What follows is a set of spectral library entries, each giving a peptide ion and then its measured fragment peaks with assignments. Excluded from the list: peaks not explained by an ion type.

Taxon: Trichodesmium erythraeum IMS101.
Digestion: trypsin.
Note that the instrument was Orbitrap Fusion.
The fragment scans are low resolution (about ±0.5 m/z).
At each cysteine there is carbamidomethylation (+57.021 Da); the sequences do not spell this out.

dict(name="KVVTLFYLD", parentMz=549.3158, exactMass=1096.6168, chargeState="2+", msms=[
    (134.04, 20.9, "y1"),
    (136.05, 100.0, "immonium Y"),
    (200.13, 6.9, "a2"),
    (228.12, 3.1, "b2"),
    (247.05, 44.6, "y2"),
    (309.16, 7.5, "b3-H2O"),
    (327.18, 10.6, "b3"),
    (428.16, 3.3, "b4"),
    (523.26, 10.3, "b5-H2O"),
    (541.24, 37.5, "b5"),
    (660.35, 18.9, "a6"),
    (670.32, 19.3, "y5"),
    (688.35, 93.5, "b6"),
    (689.30, 31.5, "b6+i"),
    (823.48, 17.6, "a7"),
    (833.44, 16.3, "b7-H2O"),
    (834.25, 5.9, "b7-H2O+i"),
    (851.42, 57.0, "b7")
])
Confidence: confident